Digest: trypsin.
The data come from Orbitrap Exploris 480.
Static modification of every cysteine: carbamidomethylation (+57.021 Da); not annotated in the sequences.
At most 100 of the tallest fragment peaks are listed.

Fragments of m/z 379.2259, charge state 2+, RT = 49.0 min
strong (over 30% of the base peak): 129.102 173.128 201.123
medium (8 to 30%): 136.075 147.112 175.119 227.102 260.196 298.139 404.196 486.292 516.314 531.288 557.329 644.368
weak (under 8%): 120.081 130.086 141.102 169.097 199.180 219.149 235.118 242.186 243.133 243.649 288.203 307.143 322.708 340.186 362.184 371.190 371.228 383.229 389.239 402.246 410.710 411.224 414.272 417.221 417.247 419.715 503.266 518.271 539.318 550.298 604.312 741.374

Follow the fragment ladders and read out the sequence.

The precursor, m/z 379.2259 with charge state 2+, has neutral mass 756.437 Da.

y ladder, read from the C-terminal end, beginning with water plus a proton (19.018):
y1 147.112: +128.094 = K
y2 260.196: +113.084 = L/I
y3 389.239: +129.043 = E
y4 486.292: +97.053 = P
y5 557.329: +71.037 = A
Final y -> MH+: 200.12 = a gap (could be L/I + S, or T + V, in either order)

Combined: <200.12>APELK. These steps give only the mass of each gap. Each L may be isoleucine.

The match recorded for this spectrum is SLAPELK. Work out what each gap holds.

200.12: SL, 200.116 by calculation
Peptide mass: 756.438 Da (calculated).

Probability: 99%
Identified fragments:
mz,ion
147.112,y1
260.196,y2
389.239,y3
486.292,y4
243.649,y4²⁺
557.329,y5
201.123,b2
129.102,y1-H2O
130.086,y1-NH3
242.186,y2-H2O
371.228,y3-H2O
539.318,y5-H2O
173.128,a2
141.102,int(AP-CO)
169.097,int(AP)
227.102,int(PE)
243.133,int(EL)
298.139,int(APE)
340.186,int(PEL)
411.224,int(LAPE)